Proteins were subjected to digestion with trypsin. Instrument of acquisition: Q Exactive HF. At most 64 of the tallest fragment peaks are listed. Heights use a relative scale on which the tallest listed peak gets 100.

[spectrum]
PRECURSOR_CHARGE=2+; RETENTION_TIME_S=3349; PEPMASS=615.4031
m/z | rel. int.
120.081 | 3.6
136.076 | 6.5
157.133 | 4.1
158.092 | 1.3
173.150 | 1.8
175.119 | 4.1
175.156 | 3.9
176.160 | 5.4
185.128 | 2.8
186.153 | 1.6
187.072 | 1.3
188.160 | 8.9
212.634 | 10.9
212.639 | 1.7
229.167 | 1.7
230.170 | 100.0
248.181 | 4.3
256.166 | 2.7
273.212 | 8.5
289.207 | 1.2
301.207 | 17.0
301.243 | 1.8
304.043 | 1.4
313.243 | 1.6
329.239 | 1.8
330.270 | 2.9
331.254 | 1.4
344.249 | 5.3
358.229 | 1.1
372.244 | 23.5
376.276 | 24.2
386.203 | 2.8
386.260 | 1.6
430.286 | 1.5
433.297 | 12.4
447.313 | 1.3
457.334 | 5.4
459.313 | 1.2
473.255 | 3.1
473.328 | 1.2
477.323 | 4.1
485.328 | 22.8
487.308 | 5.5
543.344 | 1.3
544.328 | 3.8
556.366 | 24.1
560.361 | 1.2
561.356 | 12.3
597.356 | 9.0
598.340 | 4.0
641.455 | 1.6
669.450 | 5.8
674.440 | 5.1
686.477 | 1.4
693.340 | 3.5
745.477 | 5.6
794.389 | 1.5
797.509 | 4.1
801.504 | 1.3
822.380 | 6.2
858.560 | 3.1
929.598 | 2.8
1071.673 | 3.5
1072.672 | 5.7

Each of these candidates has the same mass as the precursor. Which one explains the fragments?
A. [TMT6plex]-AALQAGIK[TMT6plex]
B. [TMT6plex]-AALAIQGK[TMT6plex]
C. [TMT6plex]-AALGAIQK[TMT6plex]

B fits best. Per candidate, the matched b and y ions number 7 for A, 13 for B and 7 for C.

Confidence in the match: confident, 99%
Ion assignments:
157.133: AL-28 internal
185.128: AL internal
230.170: whole tag
256.166: ALA internal
273.212: a1
301.207: b1
344.249: a2
372.244: b2
376.276: y1
433.297: y2
457.334: a3
485.328: b3
543.344: y3-18
544.328: y3-17
556.366: b4
561.356: y3
641.455: a5
669.450: b5
674.440: y4
745.477: y5
797.509: b6
858.560: y6
929.598: y7